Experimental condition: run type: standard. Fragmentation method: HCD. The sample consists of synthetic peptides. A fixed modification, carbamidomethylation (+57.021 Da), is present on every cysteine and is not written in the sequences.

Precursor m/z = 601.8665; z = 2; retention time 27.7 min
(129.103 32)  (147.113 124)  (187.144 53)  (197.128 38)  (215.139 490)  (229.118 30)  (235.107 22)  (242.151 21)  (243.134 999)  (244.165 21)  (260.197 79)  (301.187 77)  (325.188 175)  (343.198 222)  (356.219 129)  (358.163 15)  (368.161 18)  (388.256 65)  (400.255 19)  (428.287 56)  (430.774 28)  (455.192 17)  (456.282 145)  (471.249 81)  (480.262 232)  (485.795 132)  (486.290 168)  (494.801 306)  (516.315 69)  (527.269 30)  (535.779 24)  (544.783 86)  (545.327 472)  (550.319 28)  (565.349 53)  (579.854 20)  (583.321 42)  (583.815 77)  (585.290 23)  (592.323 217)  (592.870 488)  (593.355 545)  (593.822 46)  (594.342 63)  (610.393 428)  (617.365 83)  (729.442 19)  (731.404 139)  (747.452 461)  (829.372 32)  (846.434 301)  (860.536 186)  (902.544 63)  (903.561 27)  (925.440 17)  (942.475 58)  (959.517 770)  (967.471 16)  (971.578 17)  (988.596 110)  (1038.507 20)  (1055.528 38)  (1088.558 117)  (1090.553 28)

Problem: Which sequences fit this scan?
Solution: ITQIHPLVGPK (very high, 99%)

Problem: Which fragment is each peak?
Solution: 147.11 y1; 244.17 y2; 301.19 y3; 400.26 y4; 610.39 y6; 747.45 y7; 860.54 y8; 430.77 y8(2+); 988.60 y9; 494.80 y9(2+); 545.33 y10(2+); 215.14 b2; 343.20 b3; 456.28 b4; 902.54 b8; 129.10 y1-18; 486.29 y9-17(2+); 197.13 b2-18; 325.19 b3-18; 187.14 a2; 428.29 a4; 593.36 prec-17(2+); 242.15 int QI

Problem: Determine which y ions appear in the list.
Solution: y1, y2, y3, y4, y6, y7, y8, y9 and y10.

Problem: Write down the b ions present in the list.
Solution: b2, b3, b4 and b8.

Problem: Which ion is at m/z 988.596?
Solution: The m/z 988.596 peak is y9, meaning the last 9 residues (QIHPLVGPK), charge 1+.

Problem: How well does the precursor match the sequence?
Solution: The calculated m/z comes out at 601.8664, for an error of +0.1 ppm.